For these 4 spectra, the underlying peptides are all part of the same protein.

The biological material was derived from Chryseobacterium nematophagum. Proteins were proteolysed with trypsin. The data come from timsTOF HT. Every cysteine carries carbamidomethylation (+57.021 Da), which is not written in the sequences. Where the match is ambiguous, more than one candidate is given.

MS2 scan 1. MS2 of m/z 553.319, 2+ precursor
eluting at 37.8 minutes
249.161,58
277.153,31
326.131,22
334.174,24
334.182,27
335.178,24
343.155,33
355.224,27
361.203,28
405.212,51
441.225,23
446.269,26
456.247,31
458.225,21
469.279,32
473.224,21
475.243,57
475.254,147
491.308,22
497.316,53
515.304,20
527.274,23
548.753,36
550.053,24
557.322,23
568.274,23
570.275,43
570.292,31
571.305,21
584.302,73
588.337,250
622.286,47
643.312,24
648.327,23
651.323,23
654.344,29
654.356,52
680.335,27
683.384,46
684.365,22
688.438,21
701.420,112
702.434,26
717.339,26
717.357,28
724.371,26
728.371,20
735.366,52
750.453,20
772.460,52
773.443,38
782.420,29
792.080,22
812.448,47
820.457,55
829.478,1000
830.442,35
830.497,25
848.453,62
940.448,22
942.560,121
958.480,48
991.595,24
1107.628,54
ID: YIGAIINDVK
ID confidence: 0.99
Runners-up: -
Peak annotations: 249.161 (a2+) | 277.153 (b2+) | 334.174 (b3+) | 361.203 (y3+) | 405.212 (b4+) | 456.247 (internal-IIND) | 458.225 (y4-NH3+) | 475.254 (y4+) | 571.305 (y5-NH3+) | 588.337 (y5+) | 701.420 (y6+) | 772.460 (y7+) | 812.448 (y8-NH3+) | 829.478 (y8+) | 942.560 (y9+)

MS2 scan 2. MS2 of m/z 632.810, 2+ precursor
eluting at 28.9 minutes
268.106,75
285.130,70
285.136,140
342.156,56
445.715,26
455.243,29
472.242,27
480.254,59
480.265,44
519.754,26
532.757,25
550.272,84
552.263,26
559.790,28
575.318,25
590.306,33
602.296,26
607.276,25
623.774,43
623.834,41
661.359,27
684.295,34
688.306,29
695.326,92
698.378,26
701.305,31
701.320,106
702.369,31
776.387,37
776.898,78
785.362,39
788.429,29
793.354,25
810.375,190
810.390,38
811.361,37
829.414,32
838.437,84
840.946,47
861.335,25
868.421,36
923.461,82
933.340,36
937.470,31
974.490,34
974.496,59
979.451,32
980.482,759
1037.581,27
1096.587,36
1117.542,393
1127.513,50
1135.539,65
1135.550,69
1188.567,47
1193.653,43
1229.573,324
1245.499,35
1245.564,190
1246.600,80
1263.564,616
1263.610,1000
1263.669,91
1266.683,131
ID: FHGLNTDASFR
ID confidence: 0.99
Runners-up: -
Peak annotations: 285.136 (b2+) | 342.156 (b3+) | 455.243 (b4+) | 480.254 (y4+) | 550.272 (y10-H2O++) | 552.263 (b5-NH3+) | 785.362 (b7+) | 793.354 (y7-NH3+) | 810.375 (y7+) | 923.461 (y8+) | 980.482 (y9+) | 1117.542 (y10+)

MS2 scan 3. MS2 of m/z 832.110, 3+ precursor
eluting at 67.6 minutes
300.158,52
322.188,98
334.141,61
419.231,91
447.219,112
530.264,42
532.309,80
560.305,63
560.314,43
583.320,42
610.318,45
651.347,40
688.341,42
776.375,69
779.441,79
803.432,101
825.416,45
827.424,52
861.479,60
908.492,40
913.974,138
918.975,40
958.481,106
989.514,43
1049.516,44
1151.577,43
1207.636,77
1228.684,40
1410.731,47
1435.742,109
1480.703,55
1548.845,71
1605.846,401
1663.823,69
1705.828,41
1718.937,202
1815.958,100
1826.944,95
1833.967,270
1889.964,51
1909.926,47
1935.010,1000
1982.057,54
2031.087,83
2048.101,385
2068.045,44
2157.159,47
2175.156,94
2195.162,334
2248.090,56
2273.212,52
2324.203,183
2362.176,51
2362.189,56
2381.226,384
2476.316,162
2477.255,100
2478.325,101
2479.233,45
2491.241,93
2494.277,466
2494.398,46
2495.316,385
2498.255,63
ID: IGEFLTDIGLEVEGIEKFESIR
ID confidence: 0.99
Runners-up: -
Peak annotations: 300.158 (b3+) | 334.141 (internal-GEF) | 419.231 (a4+) | 447.219 (b4+) | 560.305 (b5+) | 651.347 (y5+) | 776.375 (b7+) | 779.441 (y6+) | 803.432 (y14++) | 908.492 (y7+) | 913.974 (b17-NH3++) | 1151.577 (b21-H2O++) | 1207.636 (y10+) | 1435.742 (y12+) | 1548.845 (y13+) | 1605.846 (y14+) | 1718.937 (y15+) | 1815.958 (y16-H2O+) | 1826.944 (b17-NH3+) | 1833.967 (y16+) | 1935.010 (y17+) | 2031.087 (y18-NH3+) | 2048.101 (y18+) | 2195.162 (y19+) | 2324.203 (y20+) | 2381.226 (y21+)

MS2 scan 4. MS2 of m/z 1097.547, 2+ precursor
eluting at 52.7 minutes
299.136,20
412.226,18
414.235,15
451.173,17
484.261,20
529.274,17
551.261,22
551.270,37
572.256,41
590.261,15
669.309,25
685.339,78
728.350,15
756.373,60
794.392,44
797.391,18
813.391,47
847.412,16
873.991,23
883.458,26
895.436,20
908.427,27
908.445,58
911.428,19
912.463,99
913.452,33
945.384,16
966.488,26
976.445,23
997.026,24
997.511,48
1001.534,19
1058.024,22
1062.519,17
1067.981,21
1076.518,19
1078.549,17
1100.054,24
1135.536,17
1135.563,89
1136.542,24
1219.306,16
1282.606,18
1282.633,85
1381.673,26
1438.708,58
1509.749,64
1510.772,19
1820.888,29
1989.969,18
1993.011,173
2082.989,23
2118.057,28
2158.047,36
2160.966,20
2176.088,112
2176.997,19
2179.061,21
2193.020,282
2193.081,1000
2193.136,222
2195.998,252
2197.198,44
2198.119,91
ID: SNPLCIAGVFGGINSGVSSETK
ID confidence: 0.99
Runners-up: -
Peak annotations: 299.136 (b3+) | 412.226 (b4+) | 484.261 (internal-PLCI) | 551.270 (y5+) | 572.256 (b5+) | 685.339 (b6+) | 756.373 (b7+) | 794.392 (y8+) | 813.391 (b8+) | 895.436 (b9-NH3+) | 908.427 (y9+) | 912.463 (b9+) | 997.026 (y20++) | 1078.549 (y11+) | 1135.563 (y12+) | 1282.633 (y13+) | 1381.673 (y14+) | 1438.708 (y15+) | 1509.749 (y16+) | 1993.011 (y20+)

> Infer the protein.
Phenylalanine--tRNA ligase beta subunit (pheT, A0A3M7TGJ8).

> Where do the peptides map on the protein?
IGEFLTDIGLEVEGIEKFESIR (21-42), YIGAIINDVK (230-239), SNPLCIAGVFGGINSGVSSETK (323-344), FHGLNTDASFR (364-374).

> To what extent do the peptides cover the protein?
65 of 800 residues covered (8%).